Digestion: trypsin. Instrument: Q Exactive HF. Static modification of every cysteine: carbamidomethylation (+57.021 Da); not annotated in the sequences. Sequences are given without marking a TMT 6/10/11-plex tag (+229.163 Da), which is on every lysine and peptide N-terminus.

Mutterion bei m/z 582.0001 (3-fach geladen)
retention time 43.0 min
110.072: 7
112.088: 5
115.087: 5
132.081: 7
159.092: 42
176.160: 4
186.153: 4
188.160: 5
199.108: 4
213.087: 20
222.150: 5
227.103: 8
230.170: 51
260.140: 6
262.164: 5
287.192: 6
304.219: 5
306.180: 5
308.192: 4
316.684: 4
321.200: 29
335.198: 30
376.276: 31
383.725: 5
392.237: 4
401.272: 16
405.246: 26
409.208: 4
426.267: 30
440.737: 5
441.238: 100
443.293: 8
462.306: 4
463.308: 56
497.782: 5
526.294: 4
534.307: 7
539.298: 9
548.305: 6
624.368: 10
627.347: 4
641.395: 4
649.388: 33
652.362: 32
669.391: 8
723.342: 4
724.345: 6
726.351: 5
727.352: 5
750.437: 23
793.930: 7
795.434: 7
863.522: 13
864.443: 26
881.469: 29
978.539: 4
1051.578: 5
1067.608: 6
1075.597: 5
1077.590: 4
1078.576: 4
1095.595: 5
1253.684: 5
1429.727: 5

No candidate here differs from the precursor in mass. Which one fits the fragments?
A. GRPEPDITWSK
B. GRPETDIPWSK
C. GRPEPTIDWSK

A. Ion types: b and y; matched: 18 for A, 11 for B and 13 for C.

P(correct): 99%
Peak labels: [(376.276, "y1"), (463.308, "y2"), (649.388, "y3"), (750.437, "y4"), (863.522, "y5"), (978.539, "y6"), (1075.597, "y7"), (287.192, "b1"), (443.293, "b2"), (222.150, "b2++"), (669.391, "b4"), (335.198, "b4++"), (383.725, "b5++"), (881.469, "b6"), (441.238, "b6++"), (497.782, "b7++"), (1095.595, "b8"), (548.305, "b8++"), (316.684, "y3-NH3++"), (426.267, "b2-NH3"), (262.164, "b3-NH3++"), (652.362, "b4-NH3"), (864.443, "b6-NH3"), (1077.590, "b8-H2O"), (1078.576, "b8-NH3"), (539.298, "b8-H2O++"), (641.395, "a4"), (1067.608, "a8"), (199.108, "int(PE-CO)"), (213.087, "int(PD)"), (227.103, "int(PE)"), (112.088, "immonium R-NH3"), (159.092, "immonium W"), (230.170, "whole tag")]